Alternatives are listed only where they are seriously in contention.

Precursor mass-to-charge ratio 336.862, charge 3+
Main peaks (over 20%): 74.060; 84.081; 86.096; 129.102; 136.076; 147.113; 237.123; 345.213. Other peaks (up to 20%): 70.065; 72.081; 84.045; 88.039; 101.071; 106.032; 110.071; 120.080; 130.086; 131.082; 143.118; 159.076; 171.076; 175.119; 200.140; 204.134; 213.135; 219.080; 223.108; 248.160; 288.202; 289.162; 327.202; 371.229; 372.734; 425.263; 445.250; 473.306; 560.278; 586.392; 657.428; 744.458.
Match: TYSAIKPTK [very high, 99%]
Molecular formula: C46H77N11O14; Monoisotopic mass: 1007.5651 Da; Cleavages seen: 7 of 8; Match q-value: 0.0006; Neutral mass: 1007.564 Da
Interpreted peaks:
y1 +K	147.11
y1(2+)	74.06
y2 +T	248.16
y3 +P	345.21
y4 +K	473.31
y5 +I	586.39
y6 +A	657.43
y7 +S	744.46
y7(2+)	372.73
y1-H2O	129.10
y1-NH3	130.09
y3-H2O	327.20
a2	237.12
internal SA-CO	131.08
internal SA	159.08
immonium P	70.07
immonium K-NH3	84.08
immonium L/I	86.10
immonium Y	136.08

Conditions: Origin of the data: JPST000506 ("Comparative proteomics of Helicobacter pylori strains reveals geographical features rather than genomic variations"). Conditions of this sample: organism: Helicobacter pylori. The protease here was trypsin.